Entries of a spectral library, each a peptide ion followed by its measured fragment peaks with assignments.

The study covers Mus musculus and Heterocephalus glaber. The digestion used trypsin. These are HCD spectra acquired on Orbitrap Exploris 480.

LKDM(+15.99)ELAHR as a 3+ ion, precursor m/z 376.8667
114.328 11
129.102 74
136.076 40
147.113 32
175.119 27 y1
227.944 100
231.098 16
242.186 13 b2
260.198 14
276.153 14
289.912 10
312.179 35 y2
383.218 59 y3
444.185 23
453.177 12
476.257 14 y8-CH4SO^2
485.272 12
508.251 14 y8^2
508.765 74
532.578 10
625.341 22 y5
823.407 15 y7-CH4SO
How sure: almost certain

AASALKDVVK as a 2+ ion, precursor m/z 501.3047
115.087 41 a2
129.103 31 y1-H2O
130.087 25 y1-NH3
131.081 6 AS-CO internal
136.076 6
143.082 33 b2
147.113 46 y1
157.134 49
159.077 9 AS internal
173.092 5
175.119 22
185.093 5
185.129 35
201.087 10
212.103 11 b3-H2O
227.925 14
227.957 26
230.114 12 b3
246.182 12 y2
272.162 5 SAL internal
283.139 12 b4-H2O
295.152 6
301.150 8 b4
312.178 17
314.172 7
343.197 11 KDV internal
345.192 9
345.251 16 y3
351.233 9 y6^2
386.750 11 y7^2
400.706 19
421.266 7 y8-H2O^2
425.264 23
430.267 64 y8^2
442.266 12 y4-H2O
445.232 11
456.779 7 y9-H2O^2
460.280 16 y4
465.787 34 y9^2
492.295 11 precursor-H2O^2
515.280 9
555.348 6
586.349 5
588.347 33
614.353 20
617.302 22
626.391 5
657.360 21 b7
689.374 74
701.455 41 y6
713.417 15
730.377 6
756.428 28 b8
772.488 20 y7
800.403 16
801.388 7
817.415 29
818.417 100
855.500 11 b9
859.527 71 y8
871.442 6
888.461 10
889.452 87
930.553 7 y9
How sure: almost certain

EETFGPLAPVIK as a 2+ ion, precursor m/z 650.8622
110.072 10
120.081 71 immonium F
129.065 6
129.103 18 y1-H2O
130.087 8 y1-NH3
136.076 9
147.113 11 y1
159.093 6
175.120 16
183.149 7
195.077 7
197.129 11 PV internal
199.181 6
201.124 10
213.088 11
221.129 22 TF-CO internal
227.935 67
227.966 13
231.096 34 a2
233.165 9
241.083 18 b2-H2O
245.746 5
249.124 9 TF internal
259.092 31 b2
260.197 18 y2
268.168 9 GPL internal
275.172 7
288.136 21 TFG-H2O internal
296.125 7
297.157 7
306.144 10 TFG internal
310.214 9 PVI internal
312.529 5
324.120 14
339.201 6 GPLA internal
342.131 39 b3-H2O
360.144 13 b3
369.251 31 y7^2
397.757 6 y8^2
443.194 15
456.319 100 y4
461.204 7
471.188 5
478.306 9 PLAPV internal
486.268 7
527.360 31 y5
546.214 7 b5-H2O
569.317 6
598.368 20
622.334 16
640.444 10 y6
655.390 66
737.495 58 y7
770.417 17
794.513 92 y8
824.420 6
883.510 14
910.292 6
941.581 27 y9
942.600 8
1042.635 18 y10
How sure: almost certain

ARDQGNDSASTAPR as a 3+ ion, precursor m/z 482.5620
110.072 14
129.102 17
177.720 12
227.944 100
255.147 13 y2-NH3
272.172 21 y2
330.552 12
444.255 17 y4
528.255 14 b5
531.288 79 y5
544.944 13
576.270 13
602.328 21 y6
642.303 17 b6
757.333 19 b7
889.379 14
How sure: almost certain